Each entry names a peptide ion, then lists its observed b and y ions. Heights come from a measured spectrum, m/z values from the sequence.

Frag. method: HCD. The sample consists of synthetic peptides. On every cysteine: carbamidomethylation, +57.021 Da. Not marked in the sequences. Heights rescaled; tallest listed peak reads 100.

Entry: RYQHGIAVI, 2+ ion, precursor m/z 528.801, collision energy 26
  413.720 (100) <b7++>
  463.254 (45) <b8++>
  378.201 (19) <b6++>
  826.432 (11) <b7>
  321.659 (9) <b5++>
  755.395 (7) <b6>
  231.170 (5) <y2>
  585.289 (5) <b4>
  642.311 (4) <b5>
  925.500 (3) <b8>
  132.102 (2) <y1>
  448.230 (2) <b3>
  302.207 (1) <y3>

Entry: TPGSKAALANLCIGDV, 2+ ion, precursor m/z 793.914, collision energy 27
  592.808 (100) <b12++>
  1024.579 (76) <b11>
  735.375 (75) <b15++>
  512.793 (71) <b11++>
  403.219 (56) <y4>
  563.249 (54) <y5>
  1184.609 (54) <b12>
  726.414 (48) <b8>
  911.495 (45) <b10>
  797.452 (44) <b9>
  233.113 (30) <y2>
  456.251 (30) <b10++>
  613.330 (26) <b7>
  649.350 (25) <b13++>
  290.135 (18) <y3>
  542.293 (15) <b6>
  676.333 (14) <y6>
  118.086 (12) <y1>
  743.390 (12) <y15++>
  861.413 (12) <y8>
  974.498 (12) <y9>
  471.256 (10) <b5>
  677.861 (9) <b14++>
  1297.693 (9) <b13>
  199.108 (8) <b2>
  790.376 (8) <y7>
  343.161 (5) <b4>
  1388.720 (4) <y14>
  399.229 (3) <b9++>
  1354.715 (2) <b14>

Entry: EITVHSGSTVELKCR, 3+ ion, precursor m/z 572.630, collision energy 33
  705.371 (100) <y5>
  637.320 (96) <y11++>
  576.329 (59) <y4>
  1136.573 (44) <y10>
  463.245 (40) <y3>
  568.790 (40) <y10++>
  344.182 (36) <b3>
  175.119 (34) <y1>
  1049.541 (31) <y9>
  737.378 (29) <y13++>
  243.134 (26) <b2>
  335.150 (23) <y2>
  288.668 (18) <y4++>
  804.440 (18) <y6>
  686.854 (9) <y12++>
  667.341 (8) <b6>
  905.487 (8) <y7>
  402.723 (6) <y6++>

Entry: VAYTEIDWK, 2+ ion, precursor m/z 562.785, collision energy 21
  954.457 (100) <y7>
  171.113 (65) <b2>
  477.732 (63) <y7++>
  791.393 (48) <y6>
  333.192 (30) <y2>
  1025.494 (30) <y8>
  690.346 (19) <y5>
  448.219 (14) <y3>
  147.113 (13) <y1>
  561.303 (12) <y4>
  334.176 (11) <b3>
  564.266 (5) <b5>
  677.350 (3) <b6>

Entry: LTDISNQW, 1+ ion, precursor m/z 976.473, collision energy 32
  330.166 (100) <b3>
  333.156 (23) <y2>
  443.250 (19) <b4>
  772.384 (18) <b7>
  644.325 (16) <b6>
  215.139 (11) <b2>
  530.282 (10) <b5>
  534.231 (7) <y4>

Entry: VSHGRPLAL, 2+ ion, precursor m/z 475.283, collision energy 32
  382.232 (100) <y7++>
  626.398 (74) <y6>
  425.748 (48) <y8++>
  763.457 (25) <y7>
  132.102 (15) <y1>
  850.489 (15) <y8>
  409.735 (6) <b8++>
  187.108 (5) <b2>
  203.139 (5) <y2>
  374.217 (5) <b7++>
  413.276 (4) <y4>
  818.463 (4) <b8>
  324.167 (3) <b3>
  569.377 (3) <y5>
  537.289 (2) <b5>
  747.426 (2) <b7>

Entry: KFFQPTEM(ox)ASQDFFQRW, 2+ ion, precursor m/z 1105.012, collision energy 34
  783.394 (100) <y5>
  489.257 (68) <y3>
  1113.511 (38) <y8>
  1184.548 (34) <y9>
  276.171 (26) <b2>
  423.239 (24) <b3>
  551.298 (23) <b4>
  636.325 (22) <y4>
  898.421 (22) <y6>
  361.198 (19) <y2>
  829.867 (19) <y13++>
  1026.479 (19) <y7>
  1096.513 (9) <b9>
  1331.584 (7) <y10>
  878.441 (6) <b7>
  648.350 (4) <b5>
  749.398 (4) <b6>
  1460.626 (3) <y11>
  1658.727 (3) <y13>
  205.097 (2) <y1>
  548.760 (2) <b9++>
  1002.967 (2) <b16++>

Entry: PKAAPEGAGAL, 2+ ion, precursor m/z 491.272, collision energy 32
  779.405 (100) <b9>
  132.102 (74) <y1>
  850.442 (62) <b10>
  390.206 (60) <b9++>
  203.139 (29) <y2>
  722.383 (29) <b8>
  368.229 (26) <b4>
  614.314 (25) <y7>
  361.695 (22) <b8++>
  425.725 (15) <b10++>
  226.155 (14) <b2>
  651.346 (13) <b7>
  326.177 (10) <b7++>
  594.325 (10) <b6>
  260.160 (9) <y3>
  388.219 (5) <y5>
  884.484 (5) <y10>
  297.192 (4) <b3>
  465.282 (3) <b5>
  685.352 (3) <y8>
  517.262 (2) <y6>
  331.198 (1) <y4>

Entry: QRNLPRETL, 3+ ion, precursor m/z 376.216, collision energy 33
  399.210 (100) <b3>
  615.346 (95) <y5>
  447.749 (28) <b7++>
  132.102 (26) <y1>
  285.167 (25) <b2>
  383.228 (25) <b6++>
  498.273 (23) <b8++>
  512.294 (21) <b4>
  518.293 (14) <y4>
  308.177 (5) <y5++>
  200.109 (3) <b3++>
  233.150 (2) <y2>
  499.791 (2) <y8++>
  609.347 (2) <b5>
  728.430 (2) <y6>

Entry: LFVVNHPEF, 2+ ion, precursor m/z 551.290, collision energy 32
  841.420 (100) <y7>
  261.160 (83) <b2>
  742.352 (45) <y6>
  392.182 (39) <y3>
  988.489 (29) <y8>
  643.283 (24) <y5>
  529.241 (14) <y4>
  360.228 (10) <b3>
  166.086 (7) <y1>
  295.129 (3) <y2>

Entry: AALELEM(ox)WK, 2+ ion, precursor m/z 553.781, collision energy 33
  722.354 (100) <y5>
  851.397 (79) <y6>
  143.081 (39) <b2>
  609.270 (38) <y4>
  964.481 (31) <y7>
  256.166 (28) <b3>
  333.192 (27) <y2>
  480.228 (25) <y3>
  385.208 (14) <b4>
  147.113 (11) <y1>
  482.744 (7) <y7++>
  1035.518 (4) <y8>
  361.681 (2) <y5++>
  498.292 (1) <b5>